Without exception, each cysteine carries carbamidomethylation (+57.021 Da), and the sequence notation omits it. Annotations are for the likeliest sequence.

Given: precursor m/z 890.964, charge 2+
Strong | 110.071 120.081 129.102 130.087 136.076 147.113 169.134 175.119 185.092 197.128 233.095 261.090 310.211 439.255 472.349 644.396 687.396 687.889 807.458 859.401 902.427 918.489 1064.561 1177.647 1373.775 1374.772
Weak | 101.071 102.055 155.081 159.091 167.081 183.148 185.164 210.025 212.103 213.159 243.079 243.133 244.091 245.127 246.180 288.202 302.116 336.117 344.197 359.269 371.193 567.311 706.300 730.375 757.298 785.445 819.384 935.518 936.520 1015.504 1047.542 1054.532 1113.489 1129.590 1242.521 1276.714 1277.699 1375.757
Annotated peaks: 147.113 = y1; 246.180 = y2; 359.269 = y3; 472.349 = y4; 644.396 = y6; 807.458 = y7; 935.518 = y8; 1064.561 = y9; 1177.647 = y10; 1276.714 = y11; 1373.775 = y12; 261.090 = b2; 129.102 = y1-H2O; 130.087 = y1-NH3; 918.489 = y8-NH3; 1047.542 = y9-NH3; 243.079 = b2-H2O; 102.055 = a1; 233.095 = a2; 169.134 = internal PV-CO; 185.164 = internal VI-CO; 197.128 = internal PV; 213.159 = internal VI; 243.133 = internal IE; 245.127 = internal FP; 310.211 = internal PVI; 336.117 = internal YGD; 344.197 = internal FPV; 371.193 = internal IEQ; 439.255 = internal PVIE; 567.311 = internal PVIEQ; 730.375 = internal PVIEQY; 101.071 = imm(Q); 120.081 = imm(F); 136.076 = imm(Y); 1374.772 = y12 iso1
Top candidate: EMFPVIEQYGDILVK
Certainty: 99%
Also possible: nothing close
PTMs: none
Chemical formula: C83H129N17O24S
Monoisotopic mass: 1779.9117 Da
Cleavages seen: 12 of 14
Precursor neutral mass: 1779.913 Da

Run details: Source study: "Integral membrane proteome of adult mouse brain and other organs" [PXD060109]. organism=Mus musculus. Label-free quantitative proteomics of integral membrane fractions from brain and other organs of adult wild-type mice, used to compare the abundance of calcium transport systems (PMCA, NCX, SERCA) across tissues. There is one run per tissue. The sample: genotype: wild type; material: intestine; extract: integral membrane fraction (carbonate-extracted); time: adult. The peptides result from digestion with trypsin.